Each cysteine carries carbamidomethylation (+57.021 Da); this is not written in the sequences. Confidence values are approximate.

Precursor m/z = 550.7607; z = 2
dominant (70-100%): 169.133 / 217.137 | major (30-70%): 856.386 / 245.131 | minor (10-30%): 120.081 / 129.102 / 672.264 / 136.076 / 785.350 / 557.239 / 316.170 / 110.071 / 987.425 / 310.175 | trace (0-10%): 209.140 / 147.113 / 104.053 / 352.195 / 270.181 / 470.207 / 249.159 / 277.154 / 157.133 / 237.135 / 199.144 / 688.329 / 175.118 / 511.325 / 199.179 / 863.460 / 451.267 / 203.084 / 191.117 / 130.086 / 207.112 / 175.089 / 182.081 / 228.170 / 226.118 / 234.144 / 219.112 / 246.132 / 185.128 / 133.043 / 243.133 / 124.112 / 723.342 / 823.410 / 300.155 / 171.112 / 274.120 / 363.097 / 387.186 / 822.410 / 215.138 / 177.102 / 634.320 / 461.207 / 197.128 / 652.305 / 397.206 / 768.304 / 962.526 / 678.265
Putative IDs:
  LMALDSCYK (99%)
Mods: only the fixed ones
Chemical formula: C47H77N11O15S2
Calculated mass: 1099.5042 Da
Error: +2.4 ppm
Share of listed intensity explained: 53%
Bonds covered: 8 of 8
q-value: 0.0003
Order not shown by the fragments: none
Fragment annotation:
  217.14 a2
  856.39 y7
  245.13 b2
  129.10 y1-H2O
  672.26 y5
  136.08 Imm-Y
  785.35 y6
  557.24 y4
  316.17 b3
  987.43 y8
  310.18 y2
  147.11 y1
  104.05 Imm-M
  470.21 y3
  157.13 int AL-CO
  203.08 int MA
  130.09 y1-NH3
  175.09 int MA-CO
  185.13 int AL
  133.04 Imm-C(cam)
  300.16 int ALD
  363.10 int DSC
  387.19 int ALDS

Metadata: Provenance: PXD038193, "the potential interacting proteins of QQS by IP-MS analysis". Organism: Arabidopsis thaliana. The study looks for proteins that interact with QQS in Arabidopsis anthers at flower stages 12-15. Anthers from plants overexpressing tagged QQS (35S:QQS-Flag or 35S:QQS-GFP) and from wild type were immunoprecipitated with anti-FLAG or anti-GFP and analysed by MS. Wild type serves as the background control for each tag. Conditions of this sample: material: anthers; time: flower stage 12-15; genotype: wild type; extract: anti-FLAG immunoprecipitation. Proteins were cut into peptides with trypsin. The peptide ions were fragmented by HCD; the mass spectrometer was LTQ.